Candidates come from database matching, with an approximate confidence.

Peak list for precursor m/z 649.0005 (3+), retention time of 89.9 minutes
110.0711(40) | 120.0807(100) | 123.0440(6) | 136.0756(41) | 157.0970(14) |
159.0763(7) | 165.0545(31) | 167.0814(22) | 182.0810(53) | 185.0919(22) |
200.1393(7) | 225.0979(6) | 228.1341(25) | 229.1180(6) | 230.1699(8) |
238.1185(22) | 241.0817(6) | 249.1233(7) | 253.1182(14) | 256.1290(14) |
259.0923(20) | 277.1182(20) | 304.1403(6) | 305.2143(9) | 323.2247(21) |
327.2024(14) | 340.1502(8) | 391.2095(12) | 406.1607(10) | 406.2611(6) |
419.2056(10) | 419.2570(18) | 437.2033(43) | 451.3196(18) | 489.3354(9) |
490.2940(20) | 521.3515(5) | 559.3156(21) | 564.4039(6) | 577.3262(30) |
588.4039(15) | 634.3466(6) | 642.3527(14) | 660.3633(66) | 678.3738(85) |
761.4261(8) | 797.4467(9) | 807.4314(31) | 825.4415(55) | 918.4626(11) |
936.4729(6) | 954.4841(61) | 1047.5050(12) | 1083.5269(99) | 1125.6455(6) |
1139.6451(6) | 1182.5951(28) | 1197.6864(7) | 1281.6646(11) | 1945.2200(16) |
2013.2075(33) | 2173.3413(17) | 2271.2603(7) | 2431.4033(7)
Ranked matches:
- [+304.2071]-NASTFEEVVQVPSAY (almost certain)
Calculated monoisotopic mass: 1943.9801 Da
Mass error: -0.2 ppm
Backbone bonds with an ion: 13 of 14
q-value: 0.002
Precursor neutral mass: 1943.980 Da
Stretches of unproven order: Q10-V11
Peak assignments: 120.0807: immonium F, 136.0756: immonium Y, 157.0970: internal PS-28, 159.0763: internal AS, 167.0814: internal PS-18, 182.0810: y1, 185.0919: internal PS, 200.1393: internal VQ-28, 228.1341: internal VQ, 229.1180: internal EV, 238.1185: internal PSA-18, 241.0817: internal EE-18, 249.1233: internal TF, 253.1182: y2, 256.1290: internal PSA, 259.0923: internal EE, 277.1182: internal FE, 305.2143: cleaved tag, 327.2024: internal VVQ, 340.1502: y3, 406.1607: internal FEE, 419.2570: b1, 437.2033: y4, 490.2940: b2, 559.3156: b3-18, 577.3262: b3, 660.3633: b4-18, 678.3738: b4, 797.4467: a5, 807.4314: b5-18, 825.4415: b5, 936.4729: b6-18, 954.4841: b6, 1083.5269: b7, 1182.5951: b8, 1281.6646: b9

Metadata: Species: Rattus norvegicus. Recorded for this sample: material: hippocampus; time: aged (70 weeks old at start); tmt mix: ethanol gavage and water gavage rats; fraction: 18. The digestion used trypsin. Instrument | Q Exactive HF.